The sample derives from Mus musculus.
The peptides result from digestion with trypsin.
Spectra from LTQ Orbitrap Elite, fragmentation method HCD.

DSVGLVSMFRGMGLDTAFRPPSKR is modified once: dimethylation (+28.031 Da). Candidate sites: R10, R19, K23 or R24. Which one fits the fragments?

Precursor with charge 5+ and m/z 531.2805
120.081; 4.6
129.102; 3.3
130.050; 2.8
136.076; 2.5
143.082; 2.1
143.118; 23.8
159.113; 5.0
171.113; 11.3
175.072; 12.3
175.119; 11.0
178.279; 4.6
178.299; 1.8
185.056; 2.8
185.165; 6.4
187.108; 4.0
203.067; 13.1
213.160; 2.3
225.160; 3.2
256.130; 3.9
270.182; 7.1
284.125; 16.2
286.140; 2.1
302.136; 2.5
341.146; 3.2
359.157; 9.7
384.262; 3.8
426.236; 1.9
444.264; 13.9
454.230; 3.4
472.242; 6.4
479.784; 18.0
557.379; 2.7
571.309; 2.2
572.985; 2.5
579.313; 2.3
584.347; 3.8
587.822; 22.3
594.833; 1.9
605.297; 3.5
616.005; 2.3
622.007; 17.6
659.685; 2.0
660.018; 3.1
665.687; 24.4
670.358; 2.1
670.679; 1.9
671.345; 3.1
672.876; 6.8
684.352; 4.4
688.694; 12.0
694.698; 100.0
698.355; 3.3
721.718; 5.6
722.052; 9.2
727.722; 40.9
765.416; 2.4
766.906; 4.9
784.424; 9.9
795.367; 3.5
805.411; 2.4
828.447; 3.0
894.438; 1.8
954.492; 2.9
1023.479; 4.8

For y7^2 at 444.264, y8^2 at 479.784 and y10^2 at 587.822, R10 gives a match and placement on R19 gives none. What is seen for y7^2 at 444.264, y8^2 at 479.784 and y10^2 at 587.822 fits R10 and does not fit K23. A modification at R10 accounts for y7^2 at 444.264, y8^2 at 479.784 and y10^2 at 587.822, whereas one at R24 does not. Answer: R10 (DSVGLVSMFR[Dimethyl]GMGLDTAFRPPSKR).

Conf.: very likely, 85%
Assignments:
175.119 → y1
444.264 → y7^2
479.784 → y8^2
587.822 → y10^2
672.876 → y12^2
766.906 → y14^2
572.985 → y15^3
622.007 → y16^3
665.687 → y17^3
694.698 → y18^3
727.722 → y19^3
765.416 → y20^3
784.424 → y21^3
203.067 → b2
302.136 → b3
359.157 → b4
472.242 → b5
571.309 → b6
579.313 → y10-NH3^2
185.056 → b2-H2O
284.125 → b3-H2O
341.146 → b4-H2O
454.230 → b5-H2O
175.072 → a2
143.118 → int GL-CO
159.113 → int SV-CO
171.113 → int GL
185.165 → int LV-CO
187.108 → int SV
213.160 → int LV
270.182 → int VGL
286.140 → int GLD
120.081 → imm(F)